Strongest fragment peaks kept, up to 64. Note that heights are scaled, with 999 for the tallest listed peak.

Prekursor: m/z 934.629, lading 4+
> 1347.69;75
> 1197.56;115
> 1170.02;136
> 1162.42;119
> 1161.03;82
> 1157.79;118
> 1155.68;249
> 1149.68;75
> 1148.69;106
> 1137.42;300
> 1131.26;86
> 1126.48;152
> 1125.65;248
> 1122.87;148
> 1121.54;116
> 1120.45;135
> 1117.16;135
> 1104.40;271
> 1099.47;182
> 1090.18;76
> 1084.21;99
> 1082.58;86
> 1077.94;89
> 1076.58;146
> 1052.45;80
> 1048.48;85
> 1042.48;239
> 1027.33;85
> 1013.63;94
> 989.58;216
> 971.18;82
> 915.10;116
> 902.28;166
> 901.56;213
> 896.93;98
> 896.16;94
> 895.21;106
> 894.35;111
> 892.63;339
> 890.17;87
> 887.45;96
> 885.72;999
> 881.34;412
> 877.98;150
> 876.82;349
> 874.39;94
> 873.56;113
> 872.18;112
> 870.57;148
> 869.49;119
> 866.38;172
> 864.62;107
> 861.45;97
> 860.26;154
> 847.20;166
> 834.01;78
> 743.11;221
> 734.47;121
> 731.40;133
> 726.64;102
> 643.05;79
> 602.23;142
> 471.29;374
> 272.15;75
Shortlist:
#1 (+229.16)-LQPPS(+79.97)PLGPEGS(+79.97)VEESEAEAS(+79.97)GEEEEGDGTPR | tentative
#2 (+229.16)-LQPPS(+79.97)PLGPEGSVEES(+79.97)EAEAS(+79.97)GEEEEGDGTPR | doubtful
#3 (+229.16)-LQPPS(+79.97)PLGPEGS(+79.97)VEES(+79.97)EAEASGEEEEGDGTPR | doubtful
Source protein: Helicase SRCAP (SRCAP, Q6ZRS2)
Neutral mass: 3734.487 Da
Peak identities (first sequence):
471.29	b2
1042.48	b7
1099.47	b8
866.38	y17-H3PO4^2+
860.26	y8
602.23	y6
731.40	y7
734.47	b5-H3PO4
1162.42	b19^2+
1148.69	b20-H3PO4^2+
861.45	y8 M+1
1048.48	b18-H3PO4^2+
643.05	b11-H3PO4^2+
1347.69	y25^2+
272.15	y2

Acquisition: Taxon: Homo sapiens. Sample conditions: strain: HEK293T; material: cells; extract: phosphopeptide enrichment (Fe-NTA); fraction: 3. The proteins had been digested by trypsin. The peptide ions were fragmented by CID; the mass spectrometer was Orbitrap Fusion Lumos. Expect fragment mass errors of up to 0.5 m/z.